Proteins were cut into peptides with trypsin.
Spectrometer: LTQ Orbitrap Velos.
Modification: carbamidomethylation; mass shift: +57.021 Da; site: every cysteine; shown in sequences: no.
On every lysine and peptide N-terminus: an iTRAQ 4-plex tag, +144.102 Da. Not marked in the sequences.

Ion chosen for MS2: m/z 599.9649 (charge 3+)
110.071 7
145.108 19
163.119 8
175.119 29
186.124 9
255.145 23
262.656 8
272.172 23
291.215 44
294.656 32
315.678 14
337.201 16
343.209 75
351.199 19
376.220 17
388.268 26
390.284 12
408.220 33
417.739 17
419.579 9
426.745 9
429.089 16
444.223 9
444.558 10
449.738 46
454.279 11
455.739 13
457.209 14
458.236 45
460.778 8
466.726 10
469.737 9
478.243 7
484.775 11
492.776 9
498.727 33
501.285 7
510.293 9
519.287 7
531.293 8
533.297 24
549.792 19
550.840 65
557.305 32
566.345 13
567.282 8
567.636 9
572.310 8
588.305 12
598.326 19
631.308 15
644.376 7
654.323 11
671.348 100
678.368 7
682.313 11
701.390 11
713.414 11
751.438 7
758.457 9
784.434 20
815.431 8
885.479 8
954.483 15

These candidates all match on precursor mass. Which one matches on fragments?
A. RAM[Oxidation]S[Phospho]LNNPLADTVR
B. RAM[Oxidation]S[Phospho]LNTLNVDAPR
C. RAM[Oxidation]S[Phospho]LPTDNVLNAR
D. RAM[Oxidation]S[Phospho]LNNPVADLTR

Choose B, RAM[Oxidation]S[Phospho]LNTLNVDAPR.

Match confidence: very strong
Peak labels:
ion	m/z
tag ion	145.108
y1	175.119
y2-17	255.145
y2	272.172
b4-98(2+)	294.656
y3	343.209
b5-98(2+)	351.199
b6-98(2+)	408.220
b6(2+)	457.209
y4	458.236
b7-18(2+)	498.727
b3	519.287
y5	557.305
b9-98(2+)	572.310
b4-98	588.305
y6-17	654.323
y6	671.348
b5-98	701.390
y7	784.434
b6-98	815.431
y8	885.479